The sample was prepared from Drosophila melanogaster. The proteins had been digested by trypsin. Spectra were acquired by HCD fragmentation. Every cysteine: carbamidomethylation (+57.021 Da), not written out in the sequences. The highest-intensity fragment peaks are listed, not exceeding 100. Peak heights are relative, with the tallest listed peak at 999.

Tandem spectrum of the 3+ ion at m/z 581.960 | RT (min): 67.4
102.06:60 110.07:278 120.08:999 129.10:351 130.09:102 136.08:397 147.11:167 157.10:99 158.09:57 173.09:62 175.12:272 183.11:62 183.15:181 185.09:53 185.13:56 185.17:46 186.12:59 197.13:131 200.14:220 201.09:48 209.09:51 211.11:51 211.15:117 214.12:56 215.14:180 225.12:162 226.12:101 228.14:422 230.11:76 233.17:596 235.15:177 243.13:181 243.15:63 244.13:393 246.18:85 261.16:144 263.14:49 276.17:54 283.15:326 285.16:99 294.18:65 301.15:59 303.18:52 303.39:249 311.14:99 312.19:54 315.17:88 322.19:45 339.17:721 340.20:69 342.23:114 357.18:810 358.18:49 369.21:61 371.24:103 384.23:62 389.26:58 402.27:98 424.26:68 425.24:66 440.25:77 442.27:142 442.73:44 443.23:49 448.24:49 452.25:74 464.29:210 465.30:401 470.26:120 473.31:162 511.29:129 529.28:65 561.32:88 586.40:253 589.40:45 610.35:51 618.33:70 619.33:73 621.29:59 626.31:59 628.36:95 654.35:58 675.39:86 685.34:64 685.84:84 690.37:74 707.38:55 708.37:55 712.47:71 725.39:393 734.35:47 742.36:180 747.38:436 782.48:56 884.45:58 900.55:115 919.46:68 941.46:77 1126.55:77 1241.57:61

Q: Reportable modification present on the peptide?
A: No.

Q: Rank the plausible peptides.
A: FINKDANGHGELCIR (0.99)

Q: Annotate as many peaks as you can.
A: 120.08 is immonium F | 233.17 is a2 | 747.38 is y6 | 110.07 is immonium H | 175.12 is y1 | 742.36 is y13++ | 261.16 is b2 | 315.17 is internal KDA | 561.32 is y4 | 685.84 is y12++ M+1 | 941.46 is y8 | 1126.55 is y10 | 690.37 is y5 | 618.33 is b5 | 685.34 is y12++ | 243.15 is b2-H2O | 1241.57 is y11 | 102.06 is immonium E | 301.15 is b5-NH3++ | 621.29 is y11++ | 884.45 is y7 | 158.09 is y1-NH3 | 448.24 is y3 | 358.18 is b3-NH3 | 443.23 is y7++ M+1 | 442.73 is y7++

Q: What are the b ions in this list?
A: b2 and b5.

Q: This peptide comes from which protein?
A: Very long-chain-fatty-acid--CoA ligase bubblegum (bgm, Q9V3S9), residues 452 to 466.

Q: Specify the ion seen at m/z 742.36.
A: Peak m/z 742.36 -> y13++: the last 13 residues (NKDANGHGELCIR), charge 2+.